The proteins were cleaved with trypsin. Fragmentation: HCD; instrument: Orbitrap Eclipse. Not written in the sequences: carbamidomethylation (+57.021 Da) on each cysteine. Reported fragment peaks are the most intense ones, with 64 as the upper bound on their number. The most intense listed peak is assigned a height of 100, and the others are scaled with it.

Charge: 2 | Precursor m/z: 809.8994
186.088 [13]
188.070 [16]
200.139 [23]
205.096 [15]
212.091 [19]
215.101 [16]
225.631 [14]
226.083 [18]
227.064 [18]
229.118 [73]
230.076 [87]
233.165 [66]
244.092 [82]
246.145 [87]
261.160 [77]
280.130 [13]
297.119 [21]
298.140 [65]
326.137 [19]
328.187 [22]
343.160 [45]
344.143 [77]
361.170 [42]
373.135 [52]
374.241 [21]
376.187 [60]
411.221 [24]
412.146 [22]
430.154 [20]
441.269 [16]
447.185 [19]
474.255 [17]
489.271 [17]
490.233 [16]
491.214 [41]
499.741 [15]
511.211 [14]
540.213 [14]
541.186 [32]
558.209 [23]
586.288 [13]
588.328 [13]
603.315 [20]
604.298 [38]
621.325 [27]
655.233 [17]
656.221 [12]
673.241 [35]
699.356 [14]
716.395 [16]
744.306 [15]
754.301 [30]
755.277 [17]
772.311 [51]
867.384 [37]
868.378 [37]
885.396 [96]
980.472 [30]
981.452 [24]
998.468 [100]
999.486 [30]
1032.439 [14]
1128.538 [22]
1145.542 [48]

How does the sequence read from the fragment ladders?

Since the precursor at m/z 809.8994 has charge 2+, its neutral mass is 1617.784 Da.

y ions in order from the C-terminus, measured from water plus a proton (19.018):
y2 246.145: +227.127 = a mass that would fit A + R, or L/I + N, or Q + V
y3 361.170: +115.025 = D
y4 474.255: +113.085 = L/I
y5 621.325: +147.070 = F
Difference between MH+ and the last y ion: 997.47 = residues left unassigned

b series, reading in from the N-terminus, initial value a proton (1.007):
b2 244.092: +243.085 = a mass that would fit D + Q, or E + N, or G + W
b3 373.135: +129.043 = E
b4 430.154: +57.019 = G
b5 558.209: +128.055 = Q
b6 673.241: +115.032 = D
b7 772.311: +99.070 = V
b8 885.396: +113.085 = L/I
b9 998.468: +113.072 = L/I
b10 1145.542: +147.074 = F

Putting the steps together: [243.085 Da]EGQDVLLFLD[227.127 Da]. This is not a full sequence. L is written for L/I.

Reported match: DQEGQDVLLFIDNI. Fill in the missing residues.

- DQ: calculated 243.086, observed 243.085
- NI: calculated 227.127, observed 227.127
Whole peptide: calculated 1617.789 Da, measured 1617.784.

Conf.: 0.95
Peak labels:
| m/z | ion |
|---|---|
| 246.145 | y2 +NI |
| 361.170 | y3 +D |
| 474.255 | y4 +I |
| 621.325 | y5 +F |
| 244.092 | b2 +DQ |
| 373.135 | b3 +E |
| 430.154 | b4 +G |
| 558.209 | b5 +Q |
| 673.241 | b6 +D |
| 772.311 | b7 +V |
| 885.396 | b8 +L |
| 998.468 | b9 +L |
| 1145.542 | b10 +F |
| 229.118 | y2-NH3 |
| 343.160 | y3-H2O |
| 344.143 | y3-NH3 |
| 603.315 | y5-H2O |
| 604.298 | y5-NH3 |
| 716.395 | y6-H2O |
| 226.083 | b2-H2O |
| 227.064 | b2-NH3 |
| 412.146 | b4-H2O |
| 541.186 | b5-NH3 |
| 655.233 | b6-H2O |
| 656.221 | b6-NH3 |
| 754.301 | b7-H2O |
| 755.277 | b7-NH3 |
| 867.384 | b8-H2O |
| 868.378 | b8-NH3 |
| 980.472 | b9-H2O |
| 981.452 | b9-NH3 |
| 186.088 | internal-GQ |
| 215.101 | internal-DV |
| 230.076 | internal-DN |
| 233.165 | internal-LF-CO |
| 261.160 | internal-LF |
| 328.187 | internal-DVL |
| 374.241 | internal-LLF |
| 376.187 | internal-FID |
| 441.269 | internal-DVLL |
| 489.271 | internal-LFID |